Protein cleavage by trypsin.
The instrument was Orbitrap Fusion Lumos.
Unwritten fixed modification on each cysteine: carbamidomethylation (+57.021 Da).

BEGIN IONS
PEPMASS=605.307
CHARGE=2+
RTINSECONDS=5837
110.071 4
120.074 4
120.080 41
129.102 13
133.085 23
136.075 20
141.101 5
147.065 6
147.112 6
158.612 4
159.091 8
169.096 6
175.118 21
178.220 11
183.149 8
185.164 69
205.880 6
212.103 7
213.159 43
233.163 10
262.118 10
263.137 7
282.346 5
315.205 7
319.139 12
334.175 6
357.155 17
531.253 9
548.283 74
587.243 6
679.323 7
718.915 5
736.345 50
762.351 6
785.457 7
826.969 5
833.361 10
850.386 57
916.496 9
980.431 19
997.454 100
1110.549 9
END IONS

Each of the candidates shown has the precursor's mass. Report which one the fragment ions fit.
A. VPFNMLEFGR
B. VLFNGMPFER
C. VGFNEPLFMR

It is B, VLFNGMPFER.

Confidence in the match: firm
Peak labels:
imm(F)	120.08
y1+	175.12
a2+	185.16
b2+	213.16
internal FN	262.12
internal FNG	319.14
y4-NH3+	531.25
y4+	548.28
y5+	679.32
y6+	736.35
y7-NH3+	833.36
y7+	850.39
y8-NH3+	980.43
y8+	997.45
y9+	1110.55